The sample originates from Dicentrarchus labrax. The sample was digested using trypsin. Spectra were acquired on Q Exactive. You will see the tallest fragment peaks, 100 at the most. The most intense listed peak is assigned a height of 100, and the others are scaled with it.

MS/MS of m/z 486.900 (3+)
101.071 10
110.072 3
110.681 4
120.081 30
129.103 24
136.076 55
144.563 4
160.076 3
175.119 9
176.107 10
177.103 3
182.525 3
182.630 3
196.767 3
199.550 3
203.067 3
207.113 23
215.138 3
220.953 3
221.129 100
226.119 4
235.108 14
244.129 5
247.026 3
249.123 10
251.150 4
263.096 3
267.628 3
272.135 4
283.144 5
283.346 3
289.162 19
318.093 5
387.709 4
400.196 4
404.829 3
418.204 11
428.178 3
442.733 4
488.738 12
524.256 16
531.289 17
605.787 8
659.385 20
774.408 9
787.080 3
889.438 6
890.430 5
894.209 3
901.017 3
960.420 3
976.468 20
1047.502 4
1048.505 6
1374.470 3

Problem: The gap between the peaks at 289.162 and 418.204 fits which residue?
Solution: Difference 129.042, in line with glutamate (E) (residue mass 129.043).

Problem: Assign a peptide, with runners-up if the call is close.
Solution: TFYASDDKLENR (prob. 99%)

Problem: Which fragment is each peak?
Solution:
221.129,a2
136.076,imm. Y
120.081,imm. F
207.113,internal-YA-28
659.385,y5
976.468,y8
289.162,y2
531.289,y4
524.256,y9^2+
235.108,internal-YA
488.738,y8^2+
418.204,y3
249.123,b2
774.408,y6
175.119,y1
605.787,y10^2+
889.438,y7
244.129,internal-DK
318.093,internal-SDD
272.135,y2-17
387.709,y6^2+
1047.502,y9
400.196,y3-18
203.067,internal-SD

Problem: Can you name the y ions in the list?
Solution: y1, y2, y3, y4, y5, y6, y7, y8, y9 and y10.

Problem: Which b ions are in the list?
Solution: b2.